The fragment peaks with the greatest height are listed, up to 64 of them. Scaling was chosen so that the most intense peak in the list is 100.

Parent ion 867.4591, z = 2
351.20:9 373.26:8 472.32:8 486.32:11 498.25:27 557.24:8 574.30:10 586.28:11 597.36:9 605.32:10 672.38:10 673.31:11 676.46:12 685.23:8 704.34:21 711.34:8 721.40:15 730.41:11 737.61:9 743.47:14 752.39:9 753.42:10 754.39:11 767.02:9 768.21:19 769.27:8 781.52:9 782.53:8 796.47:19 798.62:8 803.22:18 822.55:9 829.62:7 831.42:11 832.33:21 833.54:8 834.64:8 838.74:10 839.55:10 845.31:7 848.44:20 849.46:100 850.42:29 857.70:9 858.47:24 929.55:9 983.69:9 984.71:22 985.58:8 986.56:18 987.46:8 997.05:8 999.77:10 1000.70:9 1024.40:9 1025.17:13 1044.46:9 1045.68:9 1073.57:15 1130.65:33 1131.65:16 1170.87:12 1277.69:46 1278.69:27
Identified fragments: {"y3 +VVR": 373.26, "y4 +L": 486.32, "y5 +W": 672.38, "y6 +A": 743.47, "y7 +W": 929.55, "y8 +G": 986.56, "y9 +S": 1073.57, "y10 +G": 1130.65, "y11 +F": 1277.69, "y15²⁺": 781.52, "b7-H2O": 586.28, "b9-H2O": 730.41, "b12-H2O": 1044.46, "p-H2O²⁺": 858.47, "y8 13C": 987.46, "y10 13C": 1131.65, "y11 13C": 1278.69}
First choice: ATGAGVFGSGWAWLVVR 0.99
Elemental formula: C82H120N22O20
Monoisotopic mass: 1732.9049 Da
Precursor mass error: -0.7 ppm
Intensity explained: 30%
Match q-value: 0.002
Species: Chlamydomonas reinhardtii
Measured neutral mass: 1732.904 Da
Stretches of unproven order: A1-T2, G3-V6, V15-R17

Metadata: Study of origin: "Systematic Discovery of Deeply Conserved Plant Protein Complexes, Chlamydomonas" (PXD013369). Organism: Chlamydomonas reinhardtii. Recorded for this sample: run type: fraction series; material: whole cells; fraction: 50. Digested with trypsin. The spectra were recorded with CID fragmentation. Low-resolution MS/MS; allow 0.5 m/z on fragment masses.